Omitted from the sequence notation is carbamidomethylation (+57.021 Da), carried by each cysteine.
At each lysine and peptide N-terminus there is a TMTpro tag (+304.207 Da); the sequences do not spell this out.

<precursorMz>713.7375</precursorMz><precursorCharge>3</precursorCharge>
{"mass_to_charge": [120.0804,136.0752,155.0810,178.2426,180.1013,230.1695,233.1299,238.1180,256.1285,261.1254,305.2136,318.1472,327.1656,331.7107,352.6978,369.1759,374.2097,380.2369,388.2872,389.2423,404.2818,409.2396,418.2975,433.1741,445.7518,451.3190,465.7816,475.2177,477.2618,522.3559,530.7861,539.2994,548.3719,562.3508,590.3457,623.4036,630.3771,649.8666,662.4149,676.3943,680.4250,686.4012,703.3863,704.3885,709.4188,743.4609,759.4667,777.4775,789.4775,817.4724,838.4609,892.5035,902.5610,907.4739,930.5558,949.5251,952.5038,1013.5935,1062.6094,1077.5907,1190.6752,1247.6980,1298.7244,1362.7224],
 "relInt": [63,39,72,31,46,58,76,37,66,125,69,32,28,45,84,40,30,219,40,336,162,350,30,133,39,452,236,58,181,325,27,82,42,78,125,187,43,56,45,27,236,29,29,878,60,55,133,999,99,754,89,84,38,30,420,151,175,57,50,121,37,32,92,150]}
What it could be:
1. GDINLLM[Oxidation]LGDPGTAK [99%]
Precursor error: +0.2 ppm
Explained intensity: 78%
Bond coverage: 13 of 14
Source protein: DNA replication licensing factor MCM5 (MCM5, P33992)
Location: 373-387
Taxon: Homo sapiens
Order taken from the database: G1-D2
Marked peaks:
155.08 PG internal
233.13 LM[Oxidation]-CO internal
238.12 PGT-H2O internal
256.13 PGT internal
261.13 LM[Oxidation] internal
305.21 cleaved tag
318.15 M[Oxidation]LG internal
327.17 PGTA internal
331.71 y4-H2O(2+)
374.21 LLM[Oxidation] internal
380.24 y5-H2O(2+)
389.24 y5(2+)
433.17 M[Oxidation]LGD internal
451.32 y1
477.26 b2
522.36 y2
562.35 a3
590.35 b3
623.40 y3
662.41 y4-H2O
676.39 a4
680.43 y4
704.39 b4
759.47 y5-H2O
777.48 y5
789.48 a5
817.47 b5
892.50 y6
902.56 a6
930.56 b6
949.53 y7
1013.59 b7-CH4SO
1062.61 y8
1077.59 b7
1190.68 b8
1247.70 b9
1298.72 b10-CH4SO
1362.72 b10

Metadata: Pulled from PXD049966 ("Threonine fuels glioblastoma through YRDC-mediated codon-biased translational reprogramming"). Sampled organism(s): Homo sapiens. Conditions of this sample: strain: GSC456; material: glioblastoma stem cells; health: glioblastoma; fraction: 04. Enzyme: trypsin. Spectra were acquired by HCD fragmentation; the instrument was Orbitrap Fusion Lumos.